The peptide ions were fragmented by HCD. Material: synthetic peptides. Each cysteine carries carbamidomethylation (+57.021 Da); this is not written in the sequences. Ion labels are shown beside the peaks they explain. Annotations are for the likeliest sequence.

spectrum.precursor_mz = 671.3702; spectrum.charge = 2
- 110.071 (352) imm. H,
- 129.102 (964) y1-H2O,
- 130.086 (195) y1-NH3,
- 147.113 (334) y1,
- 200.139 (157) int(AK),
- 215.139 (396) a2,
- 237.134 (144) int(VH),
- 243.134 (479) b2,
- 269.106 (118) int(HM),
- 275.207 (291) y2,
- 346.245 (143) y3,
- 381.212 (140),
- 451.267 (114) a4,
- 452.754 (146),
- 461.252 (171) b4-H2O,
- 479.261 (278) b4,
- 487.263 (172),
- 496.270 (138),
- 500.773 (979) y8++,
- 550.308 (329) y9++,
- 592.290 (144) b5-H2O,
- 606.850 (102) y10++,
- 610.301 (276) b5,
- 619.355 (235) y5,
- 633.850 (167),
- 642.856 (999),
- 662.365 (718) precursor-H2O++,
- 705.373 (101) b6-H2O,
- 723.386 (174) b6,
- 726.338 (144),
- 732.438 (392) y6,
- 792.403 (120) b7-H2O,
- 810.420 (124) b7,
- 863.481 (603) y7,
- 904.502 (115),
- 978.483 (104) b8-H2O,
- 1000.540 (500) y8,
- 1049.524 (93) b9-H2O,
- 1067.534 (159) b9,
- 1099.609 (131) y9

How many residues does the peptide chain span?
11 residues in total.

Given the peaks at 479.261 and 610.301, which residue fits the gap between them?
The interval measures 131.040 and matches methionine (M), residue mass 131.040.

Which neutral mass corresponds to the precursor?
M = (m/z − 1.00728) × 2 = 1340.726 Da.

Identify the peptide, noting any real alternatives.
ELVHMISWAKK
How sure: almost certain

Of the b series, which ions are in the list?
b2, b4, b5, b6, b7 and b9.

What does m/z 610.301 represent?
m/z 610.301 is due to b5, that is, the first 5 residues (ELVHM), charge 1+.

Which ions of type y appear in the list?
y1, y2, y3, y5, y6, y7, y8, y9 and y10.

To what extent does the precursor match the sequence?
Against the calculated m/z of 671.3710, the error is -1.2 ppm.